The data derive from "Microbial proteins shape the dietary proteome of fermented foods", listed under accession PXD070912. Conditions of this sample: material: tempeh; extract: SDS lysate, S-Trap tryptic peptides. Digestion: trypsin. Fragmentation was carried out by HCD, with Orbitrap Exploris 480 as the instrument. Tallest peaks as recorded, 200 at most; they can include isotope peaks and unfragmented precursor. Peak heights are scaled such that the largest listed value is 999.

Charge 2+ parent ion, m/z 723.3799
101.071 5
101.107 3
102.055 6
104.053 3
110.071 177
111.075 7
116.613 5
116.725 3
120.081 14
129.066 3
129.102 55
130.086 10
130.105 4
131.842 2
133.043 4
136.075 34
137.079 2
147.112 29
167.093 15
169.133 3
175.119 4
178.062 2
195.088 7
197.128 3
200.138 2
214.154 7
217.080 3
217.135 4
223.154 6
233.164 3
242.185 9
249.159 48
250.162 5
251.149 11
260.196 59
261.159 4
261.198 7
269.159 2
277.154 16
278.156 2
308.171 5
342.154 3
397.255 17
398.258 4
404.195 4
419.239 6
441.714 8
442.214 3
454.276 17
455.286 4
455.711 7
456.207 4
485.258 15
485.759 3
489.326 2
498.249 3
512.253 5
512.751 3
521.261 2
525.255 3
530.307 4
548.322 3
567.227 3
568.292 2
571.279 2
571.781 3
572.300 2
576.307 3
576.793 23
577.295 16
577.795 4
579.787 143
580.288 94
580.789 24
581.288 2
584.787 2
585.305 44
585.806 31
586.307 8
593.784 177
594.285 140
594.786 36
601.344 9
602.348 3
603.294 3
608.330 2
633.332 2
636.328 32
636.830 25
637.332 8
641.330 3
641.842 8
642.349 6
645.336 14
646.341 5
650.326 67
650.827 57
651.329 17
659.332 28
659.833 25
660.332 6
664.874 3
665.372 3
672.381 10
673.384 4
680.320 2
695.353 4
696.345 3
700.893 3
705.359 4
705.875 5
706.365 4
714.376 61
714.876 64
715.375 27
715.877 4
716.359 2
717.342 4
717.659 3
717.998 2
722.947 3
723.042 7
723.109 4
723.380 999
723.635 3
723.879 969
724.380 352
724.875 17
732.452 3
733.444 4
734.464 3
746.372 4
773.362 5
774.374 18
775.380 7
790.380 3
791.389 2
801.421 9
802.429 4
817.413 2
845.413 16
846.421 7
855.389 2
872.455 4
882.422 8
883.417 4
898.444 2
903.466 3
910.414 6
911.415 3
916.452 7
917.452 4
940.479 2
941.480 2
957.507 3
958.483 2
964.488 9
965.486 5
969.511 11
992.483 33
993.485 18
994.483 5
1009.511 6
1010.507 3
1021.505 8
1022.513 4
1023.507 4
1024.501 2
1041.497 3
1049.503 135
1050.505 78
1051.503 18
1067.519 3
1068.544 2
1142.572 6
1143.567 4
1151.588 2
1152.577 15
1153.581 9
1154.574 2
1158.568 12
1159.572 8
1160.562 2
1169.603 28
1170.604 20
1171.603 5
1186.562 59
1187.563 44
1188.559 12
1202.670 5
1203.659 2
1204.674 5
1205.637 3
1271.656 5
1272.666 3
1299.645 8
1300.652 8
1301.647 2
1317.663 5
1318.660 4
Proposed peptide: YLPRDEAFGHLK
P(correct): 0.99
Modified residues: none
Chemical formula: C67H100N18O18
Precursor error: -0.7 ppm
Share of listed intensity explained: 85%
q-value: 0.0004
Stretches of unproven order: P3-R4
Fragment ions:
y1+	147.112
y2+	260.196
y3+	397.255
y4+	454.276
y5+	601.344
y6+	672.381
y7+	801.421
y8+	916.452
y10+	1169.603
y10++	585.305
y11++	641.842
b2+	277.154
b4+	530.307
b5+	645.336
b6+	774.374
b7+	845.413
b8+	992.483
b9+	1049.503
b9++	525.255
b10+	1186.562
b10++	593.784
b11+	1299.645
b11++	650.326
y1-H2O+	129.102
y1-NH3+	130.086
y2-H2O+	242.185
y8-H2O+	898.444
y10-H2O+	1151.588
y10-NH3+	1152.577
y10-NH3++	576.793
y11-NH3++	633.332
a2+	249.159
a7+	817.413
a8+	964.488
a9+	1021.505
a10+	1158.568
a11+	1271.656
precursor-H2O++	714.376
precursor++	723.380
GH-CO internal	167.093
GH internal	195.088
HL-CO internal	223.154
HL internal	251.149
GHL internal	308.171
FGH internal	342.154
imm. K	101.107
imm. E	102.055
imm. H	110.071
imm. F	120.081
imm. Y	136.075
imm. H 13C	111.075
y1-H2O+ 13C	130.105
imm. Y 13C	137.079
a2+ 13C	250.162
y2+ 13C	261.198
b2+ 13C	278.156
y3+ 13C	398.258
y10-NH3++ 13C	577.295
y10-NH3++ 13C2	577.795
y10++ 13C	585.806
y10++ 13C2	586.307
b10++ 13C	594.285
b10++ 13C2	594.786
y5+ 13C	602.348
y11++ 13C	642.349
b5+ 13C	646.341
b11++ 13C	650.827
b11++ 13C2	651.329
y6+ 13C	673.384
precursor-H2O++ 13C	714.876
precursor-H2O++ 13C2	715.375
precursor-H2O++ 13C3	715.877
precursor++ 13C	723.879
precursor++ 13C2	724.380
b6+ 13C	775.380
y7+ 13C	802.429
b7+ 13C	846.421
y8+ 13C	917.452
a8+ 13C	965.486
b8+ 13C	993.485
b8+ 13C2	994.483
a9+ 13C	1022.513
b9+ 13C	1050.505
b9+ 13C2	1051.503
y10-NH3+ 13C	1153.581
y10-NH3+ 13C2	1154.574
a10+ 13C	1159.572
y10+ 13C	1170.604
y10+ 13C2	1171.603
b10+ 13C	1187.563
b10+ 13C2	1188.559
a11+ 13C	1272.666
b11+ 13C	1300.652
b11+ 13C2	1301.647